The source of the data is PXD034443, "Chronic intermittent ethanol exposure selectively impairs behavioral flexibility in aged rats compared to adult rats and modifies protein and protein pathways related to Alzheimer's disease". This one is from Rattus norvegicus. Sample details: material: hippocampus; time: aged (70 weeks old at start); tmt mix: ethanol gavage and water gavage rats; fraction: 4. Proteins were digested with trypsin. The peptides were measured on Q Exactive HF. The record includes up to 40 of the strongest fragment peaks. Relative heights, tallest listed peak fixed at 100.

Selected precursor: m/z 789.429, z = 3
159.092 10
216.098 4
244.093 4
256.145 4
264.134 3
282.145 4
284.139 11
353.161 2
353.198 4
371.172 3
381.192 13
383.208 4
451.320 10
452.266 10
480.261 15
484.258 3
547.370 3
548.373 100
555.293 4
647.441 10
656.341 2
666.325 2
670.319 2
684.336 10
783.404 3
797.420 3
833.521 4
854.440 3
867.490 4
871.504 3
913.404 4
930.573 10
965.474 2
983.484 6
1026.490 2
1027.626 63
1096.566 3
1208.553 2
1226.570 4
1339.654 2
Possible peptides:
* NEPTTPSWLAEIPPWVPK[TMTpro] (prob. 99%)
Mods: a TMTpro tag on K18
Monoisotopic mass: 2365.2643 Da
Share of listed intensity explained: 84%
Backbone bonds with an ion: 10 of 17
Measured neutral mass: 2365.265 Da
Fragment assignments:
548.373	y2
1027.626	y6
480.261	int(PPWV)
381.192	int(PPW)
284.139	int(PW)
451.320	y1
684.336	int(PSWLAE)
930.573	y5
159.092	imm(W)
647.441	y3
1226.570	b11
383.208	int(PWV)
913.404	b8
256.145	int(PW-28)
833.521	y4
244.093	b2
555.293	int(PSWLA)
216.098	a2
371.172	int(PSW)
484.258	int(PSWL)
1339.654	b12
1026.490	b9
353.161	int(PSW-18)
1208.553	b11-18
670.319	int(PTTPSW)